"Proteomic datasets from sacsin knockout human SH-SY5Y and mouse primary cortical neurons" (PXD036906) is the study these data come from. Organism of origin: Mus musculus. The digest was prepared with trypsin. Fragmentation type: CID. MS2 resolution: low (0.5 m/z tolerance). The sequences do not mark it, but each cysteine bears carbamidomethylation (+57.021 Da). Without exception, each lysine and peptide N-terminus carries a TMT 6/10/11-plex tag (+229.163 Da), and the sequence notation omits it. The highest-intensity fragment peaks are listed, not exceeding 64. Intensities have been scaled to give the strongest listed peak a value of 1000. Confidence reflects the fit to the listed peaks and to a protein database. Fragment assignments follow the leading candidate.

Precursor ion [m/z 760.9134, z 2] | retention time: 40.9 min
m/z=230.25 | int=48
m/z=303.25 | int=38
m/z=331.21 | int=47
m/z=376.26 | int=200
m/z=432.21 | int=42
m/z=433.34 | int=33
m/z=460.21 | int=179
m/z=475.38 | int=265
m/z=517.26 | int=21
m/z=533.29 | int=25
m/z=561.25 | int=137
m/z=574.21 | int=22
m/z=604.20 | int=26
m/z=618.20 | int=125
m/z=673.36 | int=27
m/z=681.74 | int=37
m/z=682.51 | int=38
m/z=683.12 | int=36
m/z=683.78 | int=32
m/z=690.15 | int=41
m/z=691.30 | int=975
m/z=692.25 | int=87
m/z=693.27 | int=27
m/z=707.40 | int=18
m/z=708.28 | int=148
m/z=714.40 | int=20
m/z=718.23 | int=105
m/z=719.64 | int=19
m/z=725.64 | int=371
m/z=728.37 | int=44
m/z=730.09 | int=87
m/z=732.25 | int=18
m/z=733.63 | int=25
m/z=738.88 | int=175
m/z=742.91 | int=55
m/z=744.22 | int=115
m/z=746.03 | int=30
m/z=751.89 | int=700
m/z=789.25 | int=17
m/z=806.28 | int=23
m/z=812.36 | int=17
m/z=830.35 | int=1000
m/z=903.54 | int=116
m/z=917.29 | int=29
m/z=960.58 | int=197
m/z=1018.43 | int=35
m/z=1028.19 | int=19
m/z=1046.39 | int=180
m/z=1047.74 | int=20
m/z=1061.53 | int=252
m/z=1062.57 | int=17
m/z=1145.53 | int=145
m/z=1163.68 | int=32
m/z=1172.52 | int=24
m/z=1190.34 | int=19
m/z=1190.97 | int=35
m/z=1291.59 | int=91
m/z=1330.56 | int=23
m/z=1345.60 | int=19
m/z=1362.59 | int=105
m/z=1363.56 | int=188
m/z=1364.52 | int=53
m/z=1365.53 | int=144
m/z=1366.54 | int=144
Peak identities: 376.26 = y1+ | 475.38 = y2+ | 604.20 = y3+ | 691.30 = y4+ | 806.28 = y5+ | 903.54 = y6+ | 960.58 = y7+ | 1061.53 = y8+ | 331.21 = b1+ | 460.21 = b2+ | 561.25 = b3+ | 618.20 = b4+ | 830.35 = b6+ | 917.29 = b7+ | 1046.39 = b8+ | 1145.53 = b9+ | 673.36 = y4-H2O+ | 1172.52 = y9-H2O+ | 812.36 = b6-H2O+ | 303.25 = a1+ | 432.21 = a2+ | 533.29 = a3+ | 1018.43 = a8+ | 751.89 = precursor-H2O++ | 692.25 = y4+ isotope | 1062.57 = y8+ isotope
Sequence: TETGPDSEVK
Est. probability: 99%
Theoretical neutral mass: 1519.8135 Da
Precursor error: -0.9 ppm
Bonds covered: 9 of 9
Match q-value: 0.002
Source protein: Band 4.1-like protein 1 (Epb41l1, Q9Z2H5)
Taxon: Mus musculus
Neutral mass: 1519.812 Da
Specificity: one end was not made by the enzyme
Residues the ladder does not order: none